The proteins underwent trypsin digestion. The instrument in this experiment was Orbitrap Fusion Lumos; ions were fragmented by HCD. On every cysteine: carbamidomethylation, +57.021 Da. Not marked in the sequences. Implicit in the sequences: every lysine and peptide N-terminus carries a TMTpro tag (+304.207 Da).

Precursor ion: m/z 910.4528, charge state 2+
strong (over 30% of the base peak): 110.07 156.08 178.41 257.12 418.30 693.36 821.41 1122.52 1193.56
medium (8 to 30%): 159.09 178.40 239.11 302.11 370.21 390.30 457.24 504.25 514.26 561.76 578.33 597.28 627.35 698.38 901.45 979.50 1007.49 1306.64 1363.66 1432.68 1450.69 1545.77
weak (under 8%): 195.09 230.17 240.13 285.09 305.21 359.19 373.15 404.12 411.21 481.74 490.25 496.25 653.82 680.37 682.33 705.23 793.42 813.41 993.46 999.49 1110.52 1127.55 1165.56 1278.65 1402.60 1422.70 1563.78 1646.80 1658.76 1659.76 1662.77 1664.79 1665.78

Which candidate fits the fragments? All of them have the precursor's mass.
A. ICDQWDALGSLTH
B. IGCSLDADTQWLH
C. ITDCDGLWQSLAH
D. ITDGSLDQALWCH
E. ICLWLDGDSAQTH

Option A.

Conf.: confident
Marked peaks: 110.07 [Imm-H], 156.08 [y1], 159.09 [Imm-W], 239.11 [y2-H2O], 257.12 [y2], 302.11 [internal WD], 305.21 [tag ion], 359.19 [internal GSLT], 370.21 [y3], 373.15 [internal WDA], 390.30 [a1], 404.12 [internal CDQ], 418.30 [b1], 457.24 [y4], 496.25 [y5-H2O], 514.26 [y5], 578.33 [b2], 627.35 [y6], 680.37 [y7-H2O], 693.36 [b3], 698.38 [y7], 793.42 [a4], 813.41 [y8], 821.41 [b4], 901.45 [precursor-H2O++], 979.50 [a5], 999.49 [y9], 1007.49 [b5], 1110.52 [y10-NH3], 1122.52 [b6], 1127.55 [y10], 1165.56 [a7], 1193.56 [b7], 1278.65 [a8], 1306.64 [b8], 1363.66 [b9], 1402.60 [y12], 1422.70 [a10], 1432.68 [b10-H2O], 1450.69 [b10], 1545.77 [b11-H2O], 1563.78 [b11], 1646.80 [b12-H2O]